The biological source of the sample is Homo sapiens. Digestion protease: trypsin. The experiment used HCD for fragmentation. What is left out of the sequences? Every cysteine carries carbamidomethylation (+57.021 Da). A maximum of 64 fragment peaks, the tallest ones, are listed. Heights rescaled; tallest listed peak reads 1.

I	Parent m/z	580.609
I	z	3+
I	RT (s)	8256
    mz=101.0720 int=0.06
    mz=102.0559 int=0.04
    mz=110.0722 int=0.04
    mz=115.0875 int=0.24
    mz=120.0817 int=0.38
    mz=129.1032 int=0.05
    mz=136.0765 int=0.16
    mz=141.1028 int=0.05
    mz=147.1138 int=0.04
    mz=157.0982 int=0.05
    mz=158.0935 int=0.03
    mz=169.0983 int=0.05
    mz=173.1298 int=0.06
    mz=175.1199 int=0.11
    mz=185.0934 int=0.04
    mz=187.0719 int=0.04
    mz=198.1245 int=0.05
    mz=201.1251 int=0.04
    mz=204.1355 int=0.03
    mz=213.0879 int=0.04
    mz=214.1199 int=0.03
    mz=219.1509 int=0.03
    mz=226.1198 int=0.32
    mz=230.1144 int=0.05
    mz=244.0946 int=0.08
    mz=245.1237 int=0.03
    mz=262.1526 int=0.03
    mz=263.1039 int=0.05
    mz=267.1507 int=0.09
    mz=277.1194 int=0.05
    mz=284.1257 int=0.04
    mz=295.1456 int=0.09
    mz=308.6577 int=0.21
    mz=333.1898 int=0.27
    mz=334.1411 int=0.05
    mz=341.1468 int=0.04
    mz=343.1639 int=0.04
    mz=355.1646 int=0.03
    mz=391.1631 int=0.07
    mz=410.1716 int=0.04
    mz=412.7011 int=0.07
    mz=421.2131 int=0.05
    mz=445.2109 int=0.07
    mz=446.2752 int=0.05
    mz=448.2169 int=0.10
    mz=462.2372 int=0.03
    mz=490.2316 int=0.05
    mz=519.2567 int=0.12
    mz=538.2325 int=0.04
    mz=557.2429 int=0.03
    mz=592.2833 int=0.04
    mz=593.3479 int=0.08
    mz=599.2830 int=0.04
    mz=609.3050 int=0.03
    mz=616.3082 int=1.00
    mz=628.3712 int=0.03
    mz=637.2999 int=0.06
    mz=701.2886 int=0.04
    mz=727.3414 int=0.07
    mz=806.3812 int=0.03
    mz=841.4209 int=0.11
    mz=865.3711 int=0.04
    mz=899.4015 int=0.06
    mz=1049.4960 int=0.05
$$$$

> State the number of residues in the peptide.
A total of 16 residues.

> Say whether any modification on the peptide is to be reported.
No, none.

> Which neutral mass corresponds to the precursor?
The value is 1738.805 Da, the product of (m/z − 1.00728) and 3.

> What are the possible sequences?
VGGEFFFDPQPADASR (prob. 0.99)

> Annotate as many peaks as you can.
imm Q at 101.0720, imm E at 102.0559, imm F at 120.0817, a2 at 129.1032, internal PA-CO at 141.1028, b2 at 157.0982, y1-NH3 at 158.0935, internal PA at 169.0983, y1 at 175.1199, internal DP-CO at 185.0934, internal GE at 187.0719, internal PQ-CO at 198.1245, internal DP at 213.0879, b3 at 214.1199, internal PQ at 226.1198, internal GGE at 244.0946, y2-NH3 at 245.1237, y2 at 262.1526, internal FD at 263.1039, internal FF-CO at 267.1507, internal EF at 277.1194, internal PAD at 284.1257, internal FF at 295.1456, y6^2 at 308.6577, y3 at 333.1898, internal GEF at 334.1411, internal DPQ at 341.1468, b4 at 343.1639, internal PADA at 355.1646, internal GGEF at 391.1631, internal FFD at 410.1716, y8-NH3^2 at 412.7011, y8^2 at 421.2131, y4 at 448.2169, a5 at 462.2372, b5 at 490.2316, y5 at 519.2567, internal FFFD at 557.2429, y6-NH3 at 599.2830, a6 at 609.3050, y6 at 616.3082, b6 at 637.2999, y7-NH3 at 727.3414, y8 at 841.4209, b8 at 899.4015

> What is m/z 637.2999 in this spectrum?
m/z 637.2999: b6, the first 6 residues (VGGEFF), charge 1+.